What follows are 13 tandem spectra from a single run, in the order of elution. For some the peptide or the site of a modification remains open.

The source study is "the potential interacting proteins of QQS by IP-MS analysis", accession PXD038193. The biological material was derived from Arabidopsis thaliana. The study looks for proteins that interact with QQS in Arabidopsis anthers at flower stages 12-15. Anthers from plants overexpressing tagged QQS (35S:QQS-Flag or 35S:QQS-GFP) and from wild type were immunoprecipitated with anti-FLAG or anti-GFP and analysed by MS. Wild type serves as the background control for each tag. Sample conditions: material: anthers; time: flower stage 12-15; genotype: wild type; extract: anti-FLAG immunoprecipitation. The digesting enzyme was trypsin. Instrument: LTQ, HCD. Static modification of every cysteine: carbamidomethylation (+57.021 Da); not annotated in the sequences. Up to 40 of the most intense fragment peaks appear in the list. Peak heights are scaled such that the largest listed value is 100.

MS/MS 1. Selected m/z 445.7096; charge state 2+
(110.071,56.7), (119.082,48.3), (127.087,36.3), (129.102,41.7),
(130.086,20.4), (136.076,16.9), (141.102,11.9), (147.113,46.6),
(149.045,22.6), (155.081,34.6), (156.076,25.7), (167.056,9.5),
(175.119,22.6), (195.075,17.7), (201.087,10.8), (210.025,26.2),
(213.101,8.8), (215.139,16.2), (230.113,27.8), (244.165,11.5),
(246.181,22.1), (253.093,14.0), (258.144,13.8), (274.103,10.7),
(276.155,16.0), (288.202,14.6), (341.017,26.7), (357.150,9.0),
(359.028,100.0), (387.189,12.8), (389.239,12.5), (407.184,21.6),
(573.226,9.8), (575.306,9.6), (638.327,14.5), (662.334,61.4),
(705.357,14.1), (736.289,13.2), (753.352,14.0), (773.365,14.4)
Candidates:
1. HDYAASAR	90%
Chemical formula: C37H55N13O13 | Matched intensity: 15% | Observed mass: 889.405 Da
Peak labels: 175.12: y1 | 638.33: y6 | 753.35: y7 | 253.09: b2 | 110.07: immonium H | 136.08: immonium Y

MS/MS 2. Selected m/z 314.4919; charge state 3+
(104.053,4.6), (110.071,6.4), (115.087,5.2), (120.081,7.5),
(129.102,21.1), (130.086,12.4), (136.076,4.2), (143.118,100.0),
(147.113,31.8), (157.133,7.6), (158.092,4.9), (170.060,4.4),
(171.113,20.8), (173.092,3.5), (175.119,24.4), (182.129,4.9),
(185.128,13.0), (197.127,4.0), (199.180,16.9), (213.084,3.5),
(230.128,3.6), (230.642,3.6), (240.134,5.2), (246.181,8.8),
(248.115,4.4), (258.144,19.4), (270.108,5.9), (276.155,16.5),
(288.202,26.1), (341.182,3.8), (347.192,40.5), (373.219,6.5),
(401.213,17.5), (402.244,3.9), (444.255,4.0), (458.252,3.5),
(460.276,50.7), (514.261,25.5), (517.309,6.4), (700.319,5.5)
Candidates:
1. AAVDLCHR	55%
2. something else	45%
Observed mass: 940.454 Da
Peak labels: 175.12: y1 | 700.32: y5 | 158.09: y1-NH3 | 115.09: a2 | 110.07: immonium H

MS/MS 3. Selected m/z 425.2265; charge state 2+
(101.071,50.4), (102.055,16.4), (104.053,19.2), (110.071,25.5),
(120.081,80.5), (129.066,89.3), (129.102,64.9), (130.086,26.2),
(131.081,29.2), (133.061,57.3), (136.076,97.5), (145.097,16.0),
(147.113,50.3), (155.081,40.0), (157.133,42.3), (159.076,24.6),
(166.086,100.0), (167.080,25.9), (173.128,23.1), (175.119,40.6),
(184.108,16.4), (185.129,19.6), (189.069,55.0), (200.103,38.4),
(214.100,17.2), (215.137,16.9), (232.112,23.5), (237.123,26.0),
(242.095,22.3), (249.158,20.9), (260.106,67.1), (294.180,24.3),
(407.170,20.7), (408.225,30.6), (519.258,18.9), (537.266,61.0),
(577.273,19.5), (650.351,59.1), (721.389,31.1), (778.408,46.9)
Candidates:
1. AGALENFK	99%
Chemical formula: C38H60N10O12 | Matched intensity: 44% | Observed mass: 848.438 Da
Peak labels: 147.11: y1 | 294.18: y2 | 408.23: y3 | 537.27: y4 | 650.35: y5 | 721.39: y6 | 778.41: y7 | 129.07: b2 | 200.10: b3 | 129.10: y1-H2O | 130.09: y1-NH3 | 519.26: y4-H2O | 101.07: a2 | 102.06: immonium E | 120.08: immonium F

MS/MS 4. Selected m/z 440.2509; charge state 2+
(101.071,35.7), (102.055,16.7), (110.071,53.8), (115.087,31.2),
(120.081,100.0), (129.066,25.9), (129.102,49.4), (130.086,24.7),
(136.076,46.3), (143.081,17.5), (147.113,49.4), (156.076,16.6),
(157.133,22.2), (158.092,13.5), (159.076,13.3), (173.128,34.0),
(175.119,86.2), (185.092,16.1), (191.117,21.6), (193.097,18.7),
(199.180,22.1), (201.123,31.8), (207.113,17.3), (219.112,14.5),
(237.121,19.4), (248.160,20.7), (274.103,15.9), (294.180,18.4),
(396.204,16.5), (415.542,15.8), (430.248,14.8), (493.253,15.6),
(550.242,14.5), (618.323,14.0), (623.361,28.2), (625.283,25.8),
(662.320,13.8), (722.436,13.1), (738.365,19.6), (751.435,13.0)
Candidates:
1. GANYLITK	90%
Chemical formula: C40H66N10O12 | Matched intensity: 25% | Observed mass: 878.487 Da
Peak labels: 147.11: y1 | 248.16: y2 | 751.44: y6 | 129.07: b2 | 129.10: y1-H2O | 130.09: y1-NH3 | 101.07: a2 | 136.08: immonium Y

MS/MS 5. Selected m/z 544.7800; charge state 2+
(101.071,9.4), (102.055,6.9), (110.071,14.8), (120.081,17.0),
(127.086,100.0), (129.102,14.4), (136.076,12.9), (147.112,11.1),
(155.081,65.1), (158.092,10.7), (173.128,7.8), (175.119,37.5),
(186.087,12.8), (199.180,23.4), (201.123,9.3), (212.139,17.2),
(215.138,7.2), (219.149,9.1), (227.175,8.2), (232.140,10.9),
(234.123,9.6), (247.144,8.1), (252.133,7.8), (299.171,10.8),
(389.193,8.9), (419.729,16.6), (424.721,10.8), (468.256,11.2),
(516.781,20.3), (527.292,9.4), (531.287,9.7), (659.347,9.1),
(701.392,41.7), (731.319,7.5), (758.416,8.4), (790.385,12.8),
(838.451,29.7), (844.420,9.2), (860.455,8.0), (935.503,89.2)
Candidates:
1. NAIMGAADAVR	90%
Chemical formula: C44H77N15O15S | Matched intensity: 14% | Observed mass: 1087.545 Da
Peak labels: 175.12: y1 | 531.29: y5 | 659.35: y7 | 790.39: y8 | 186.09: b2 | 299.17: b3 | 158.09: a2

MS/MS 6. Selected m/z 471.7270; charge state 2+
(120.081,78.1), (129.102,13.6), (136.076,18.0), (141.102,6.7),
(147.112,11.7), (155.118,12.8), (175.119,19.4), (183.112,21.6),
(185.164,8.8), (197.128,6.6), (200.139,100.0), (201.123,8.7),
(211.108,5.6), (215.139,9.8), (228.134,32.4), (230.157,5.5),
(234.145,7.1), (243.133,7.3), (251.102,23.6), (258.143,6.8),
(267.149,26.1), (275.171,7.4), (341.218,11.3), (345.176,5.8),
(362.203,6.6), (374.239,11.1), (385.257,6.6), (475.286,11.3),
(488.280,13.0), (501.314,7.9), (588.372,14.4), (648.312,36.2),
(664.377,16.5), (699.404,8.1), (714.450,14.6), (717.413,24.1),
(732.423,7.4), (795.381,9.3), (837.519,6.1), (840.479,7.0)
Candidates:
1. FFCAIER	98%
Chemical formula: C43H63N11O11S | Matched intensity: 28% | Observed mass: 941.439 Da
Peak labels: 175.12: y1 | 488.28: y4 | 648.31: y5 | 795.38: y6 | 267.15: a2 | 120.08: immonium F

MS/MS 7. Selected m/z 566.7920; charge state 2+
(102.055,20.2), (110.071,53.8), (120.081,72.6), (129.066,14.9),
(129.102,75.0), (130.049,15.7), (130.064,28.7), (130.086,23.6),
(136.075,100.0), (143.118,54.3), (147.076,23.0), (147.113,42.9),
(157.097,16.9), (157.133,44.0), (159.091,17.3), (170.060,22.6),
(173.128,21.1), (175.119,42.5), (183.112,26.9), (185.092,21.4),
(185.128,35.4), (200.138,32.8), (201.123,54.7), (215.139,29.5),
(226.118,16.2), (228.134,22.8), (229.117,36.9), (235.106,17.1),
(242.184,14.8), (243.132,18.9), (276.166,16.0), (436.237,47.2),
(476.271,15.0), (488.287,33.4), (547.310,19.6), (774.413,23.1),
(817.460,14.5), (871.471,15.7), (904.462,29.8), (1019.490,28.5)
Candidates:
1. IDDEIASLEK	99%
Chemical formula: C48H81N11O20 | Matched intensity: 27% | Observed mass: 1131.569 Da
Peak labels: 147.11: y1 | 476.27: y4 | 547.31: y5 | 904.46: y8 | 1019.49: y9 | 229.12: b2 | 129.10: y1-H2O | 130.09: y1-NH3 | 201.12: a2 | 102.06: immonium E

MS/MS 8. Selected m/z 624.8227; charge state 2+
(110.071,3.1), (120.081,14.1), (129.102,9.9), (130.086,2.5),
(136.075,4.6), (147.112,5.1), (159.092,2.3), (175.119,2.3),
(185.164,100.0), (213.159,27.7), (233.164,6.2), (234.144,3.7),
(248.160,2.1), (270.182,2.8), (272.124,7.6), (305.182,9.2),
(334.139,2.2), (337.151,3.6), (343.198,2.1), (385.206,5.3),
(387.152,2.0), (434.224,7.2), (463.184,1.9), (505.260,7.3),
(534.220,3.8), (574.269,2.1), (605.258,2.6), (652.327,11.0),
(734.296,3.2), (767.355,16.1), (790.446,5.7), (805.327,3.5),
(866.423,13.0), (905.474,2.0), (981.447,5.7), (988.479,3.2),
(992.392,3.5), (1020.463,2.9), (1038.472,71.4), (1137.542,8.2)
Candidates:
1. FLDNFHVQTK	90%
Chemical formula: C58H85N15O16 | Matched intensity: 12% | Observed mass: 1247.631 Da
Peak labels: 147.11: y1 | 248.16: y2 | 988.48: y8 | 129.10: y1-H2O | 130.09: y1-NH3 | 233.16: a2 | 110.07: immonium H | 120.08: immonium F
Apparently also in the isolation window: LVGDVDFAEASK [z=2] - 213.16: b2 | 234.14: y2 | 270.18: b3 | 305.18: y3 | 385.21: b4 | 434.22: y4 | 505.26: y5 | 652.33: y6 | 767.36: y7 | 866.42: y8 | 981.45: y9 | 1038.47: y10 | 1137.54: y11

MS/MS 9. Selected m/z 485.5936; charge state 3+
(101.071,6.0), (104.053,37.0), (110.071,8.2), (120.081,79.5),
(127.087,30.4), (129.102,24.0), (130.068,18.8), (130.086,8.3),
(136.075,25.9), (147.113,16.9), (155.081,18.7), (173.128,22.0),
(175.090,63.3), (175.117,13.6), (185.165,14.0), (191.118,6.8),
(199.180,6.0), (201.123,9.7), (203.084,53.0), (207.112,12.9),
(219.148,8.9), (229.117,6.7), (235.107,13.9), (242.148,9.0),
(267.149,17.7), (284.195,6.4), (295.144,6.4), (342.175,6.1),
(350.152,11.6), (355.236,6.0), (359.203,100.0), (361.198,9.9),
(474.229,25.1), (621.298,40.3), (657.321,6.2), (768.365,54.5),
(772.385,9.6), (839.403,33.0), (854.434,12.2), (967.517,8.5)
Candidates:
1. GPSFVIEDNHLVK	90%
Chemical formula: C66H103N17O20 | Matched intensity: 24% | Observed mass: 1453.759 Da
Peak labels: 147.11: y1 | 854.43: y7 | 967.52: y8 | 155.08: b2 | 129.10: y1-H2O | 130.09: y1-NH3 | 127.09: a2 | 110.07: immonium H | 120.08: immonium F
Apparently also in the isolation window: MAFFDPSR [z=2] - 203.08: b2 | 350.15: b3 | 359.20: y3 | 474.23: y4 | 621.30: y5 | 768.37: y6 | 839.40: y7

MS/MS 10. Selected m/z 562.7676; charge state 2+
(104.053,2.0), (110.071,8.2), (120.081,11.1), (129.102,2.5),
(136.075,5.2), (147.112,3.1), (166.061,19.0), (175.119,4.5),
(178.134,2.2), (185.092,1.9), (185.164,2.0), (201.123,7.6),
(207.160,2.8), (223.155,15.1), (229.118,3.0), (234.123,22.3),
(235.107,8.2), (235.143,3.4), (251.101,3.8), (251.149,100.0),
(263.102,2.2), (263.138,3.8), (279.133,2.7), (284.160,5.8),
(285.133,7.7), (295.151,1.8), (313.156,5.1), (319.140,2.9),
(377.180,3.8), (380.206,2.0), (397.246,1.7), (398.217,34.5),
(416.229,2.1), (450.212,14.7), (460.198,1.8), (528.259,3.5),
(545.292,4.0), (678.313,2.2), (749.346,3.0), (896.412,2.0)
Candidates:
1. DLFAEECLK	90%
Chemical formula: C49H77N11O17S | Matched intensity: 10% | Observed mass: 1123.521 Da
Peak labels: 147.11: y1 | 678.31: y5 | 749.35: y6 | 896.41: y7 | 229.12: b2 | 129.10: y1-H2O | 201.12: a2 | 120.08: immonium F

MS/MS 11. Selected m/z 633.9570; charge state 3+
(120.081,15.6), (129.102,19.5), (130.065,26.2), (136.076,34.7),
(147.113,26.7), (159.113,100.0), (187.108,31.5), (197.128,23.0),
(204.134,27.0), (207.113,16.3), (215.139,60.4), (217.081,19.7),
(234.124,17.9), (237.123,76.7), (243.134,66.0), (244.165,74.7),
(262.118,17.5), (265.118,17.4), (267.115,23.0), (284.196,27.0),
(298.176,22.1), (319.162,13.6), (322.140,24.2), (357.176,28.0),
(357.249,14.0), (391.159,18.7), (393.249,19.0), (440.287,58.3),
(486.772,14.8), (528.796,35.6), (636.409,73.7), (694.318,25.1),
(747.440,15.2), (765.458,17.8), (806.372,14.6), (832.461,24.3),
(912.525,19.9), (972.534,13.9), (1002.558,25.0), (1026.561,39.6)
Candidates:
1. YAGSSNWTVQEAAECVK	60%
2. something else	40%
Observed mass: 1898.849 Da
Peak labels: 147.11: y1 | 806.37: y7 | 129.10: y1-H2O | 207.11: a2 | 136.08: immonium Y

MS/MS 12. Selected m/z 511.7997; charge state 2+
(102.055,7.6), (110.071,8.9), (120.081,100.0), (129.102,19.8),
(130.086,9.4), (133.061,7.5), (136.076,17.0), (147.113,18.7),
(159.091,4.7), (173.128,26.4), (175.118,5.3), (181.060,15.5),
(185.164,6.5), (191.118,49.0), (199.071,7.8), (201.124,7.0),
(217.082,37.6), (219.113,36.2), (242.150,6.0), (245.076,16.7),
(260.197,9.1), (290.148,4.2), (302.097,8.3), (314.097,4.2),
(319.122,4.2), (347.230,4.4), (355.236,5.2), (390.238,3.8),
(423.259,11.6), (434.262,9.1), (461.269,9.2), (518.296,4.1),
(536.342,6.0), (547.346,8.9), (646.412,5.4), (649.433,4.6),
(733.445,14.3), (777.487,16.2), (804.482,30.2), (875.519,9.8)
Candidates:
1. FAASVLSSIK	99%
Chemical formula: C47H79N11O14 | Matched intensity: 62% | Observed mass: 1021.585 Da
Peak labels: 147.11: y1 | 260.20: y2 | 347.23: y3 | 434.26: y4 | 547.35: y5 | 646.41: y6 | 733.45: y7 | 804.48: y8 | 875.52: y9 | 219.11: b2 | 290.15: b3 | 129.10: y1-H2O | 130.09: y1-NH3 | 191.12: a2 | 173.13: int(LS-CO) | 201.12: int(LS) | 120.08: immonium F

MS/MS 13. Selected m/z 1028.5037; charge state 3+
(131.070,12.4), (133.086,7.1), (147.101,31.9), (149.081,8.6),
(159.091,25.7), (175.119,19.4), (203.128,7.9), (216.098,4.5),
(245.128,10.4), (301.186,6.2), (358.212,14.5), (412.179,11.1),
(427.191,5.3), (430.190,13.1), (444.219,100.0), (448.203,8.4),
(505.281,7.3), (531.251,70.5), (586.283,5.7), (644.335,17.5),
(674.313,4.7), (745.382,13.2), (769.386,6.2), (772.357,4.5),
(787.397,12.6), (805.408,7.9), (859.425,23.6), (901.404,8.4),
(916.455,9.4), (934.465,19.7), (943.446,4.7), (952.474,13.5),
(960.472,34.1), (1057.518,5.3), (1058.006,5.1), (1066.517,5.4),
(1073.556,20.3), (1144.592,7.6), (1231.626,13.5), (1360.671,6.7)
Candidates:
1. TTSGTPFLFPTTGTGAWESALTNTLSPGDR	90%
Chemical formula: C136H207N35O47 | Matched intensity: 81% | Observed mass: 3082.489 Da
Peak labels: 175.12: y1 | 444.22: y4 | 531.25: y5 | 644.34: y6 | 745.38: y7 | 859.43: y8 | 960.47: y9 | 1073.56: y10 | 1144.59: y11 | 1231.63: y12 | 1360.67: y13 | 1066.52: y21^2 | 448.20: b5 | 805.41: b8 | 952.47: b9 | 427.19: y4-NH3 | 943.45: y9-NH3 | 1057.52: y21-H2O^2 | 1058.01: y21-NH3^2 | 430.19: b5-H2O | 674.31: b7-H2O | 787.40: b8-H2O | 934.47: b9-H2O | 216.10: int(TN) | 245.13: int(PF) | 358.21: int(PFL) | 505.28: int(PFLF) | 159.09: immonium W